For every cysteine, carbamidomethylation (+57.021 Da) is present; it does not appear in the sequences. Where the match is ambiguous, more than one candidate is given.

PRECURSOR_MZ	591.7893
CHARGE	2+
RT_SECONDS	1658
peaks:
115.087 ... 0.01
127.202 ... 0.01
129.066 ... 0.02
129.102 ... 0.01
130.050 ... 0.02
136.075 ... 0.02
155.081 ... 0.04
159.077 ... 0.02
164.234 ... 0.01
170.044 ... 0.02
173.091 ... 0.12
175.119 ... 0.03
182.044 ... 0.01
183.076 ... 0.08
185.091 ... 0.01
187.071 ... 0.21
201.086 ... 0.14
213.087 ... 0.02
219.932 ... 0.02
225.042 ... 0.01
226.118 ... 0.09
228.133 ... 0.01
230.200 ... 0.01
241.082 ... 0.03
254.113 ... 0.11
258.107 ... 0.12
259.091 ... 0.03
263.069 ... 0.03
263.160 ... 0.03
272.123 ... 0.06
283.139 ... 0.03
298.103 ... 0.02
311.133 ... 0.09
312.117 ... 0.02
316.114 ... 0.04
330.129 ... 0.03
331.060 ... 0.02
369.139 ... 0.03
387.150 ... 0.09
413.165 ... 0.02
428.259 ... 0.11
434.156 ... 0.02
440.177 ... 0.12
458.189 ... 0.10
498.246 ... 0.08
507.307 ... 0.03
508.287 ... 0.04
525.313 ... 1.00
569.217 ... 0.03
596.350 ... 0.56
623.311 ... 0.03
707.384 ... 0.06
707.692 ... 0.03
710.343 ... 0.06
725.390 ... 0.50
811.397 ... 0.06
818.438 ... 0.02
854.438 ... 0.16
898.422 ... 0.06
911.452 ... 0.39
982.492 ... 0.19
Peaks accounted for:
175.119: y1+
428.259: y4+
525.313: y5+
596.350: y6+
725.390: y7+
854.438: y8+
911.452: y9+
982.492: y10+
201.086: b2+
272.123: b3+
458.189: b5+
508.287: y5-NH3+
707.384: y7-H2O+
183.076: b2-H2O+
254.113: b3-H2O+
311.133: b4-H2O+
312.117: b4-NH3+
440.177: b5-H2O+
569.217: b6-H2O+
173.091: a2+
129.066: internal-AG
155.081: internal-PG
159.077: internal-GE-CO
187.071: internal-GE
241.082: internal-EE-H2O
258.107: internal-AGE
259.091: internal-EE
298.103: internal-GEE-H2O
316.114: internal-GEE
330.129: internal-EEA
387.150: internal-AGEE
Candidate peptides: {"Q(deam)AAGEEAPPGVR": "99%"}
Modified residues: deamidation on Q1
Theoretical neutral mass: 1181.5677 Da
Mass error: -3.1 ppm
Bonds covered: 8 of 11
Taxon: Homo sapiens
Residues whose order the peaks leave open: Q1-A2, P9-V11

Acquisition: Sampled organism(s): Homo sapiens. These are HCD spectra.